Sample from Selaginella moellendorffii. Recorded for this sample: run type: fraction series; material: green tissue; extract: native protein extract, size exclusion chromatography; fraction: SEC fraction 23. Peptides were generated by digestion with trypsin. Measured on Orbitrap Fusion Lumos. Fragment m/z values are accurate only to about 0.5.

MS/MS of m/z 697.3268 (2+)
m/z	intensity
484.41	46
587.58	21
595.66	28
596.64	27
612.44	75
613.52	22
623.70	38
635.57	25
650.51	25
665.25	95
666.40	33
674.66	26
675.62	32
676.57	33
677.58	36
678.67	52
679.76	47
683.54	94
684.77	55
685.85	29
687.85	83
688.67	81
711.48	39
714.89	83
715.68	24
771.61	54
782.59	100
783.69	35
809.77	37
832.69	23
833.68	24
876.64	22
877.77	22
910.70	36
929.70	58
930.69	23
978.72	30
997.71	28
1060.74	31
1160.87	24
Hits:
- GFEMFVAQSYSK	99%
PTMs: none
Chemical formula: C64H92N14O19S
Monoisotopic mass: 1392.6384 Da
Precursor mass error: +0.5 ppm
Matched intensity: 35%
Bonds covered: 7 of 11
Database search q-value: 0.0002
Fragment assignments: 484.41: y4; 683.54: y6 +AQ; 782.59: y7 +V; 929.70: y8 +F; 1060.74: y9 +M; 595.66: y10^2+ +E; 711.48: b6; 910.70: b8 +AQ; 997.71: b9 +S; 612.44: y5 or b5; 783.69: y7 M+1; 930.69: y8 M+1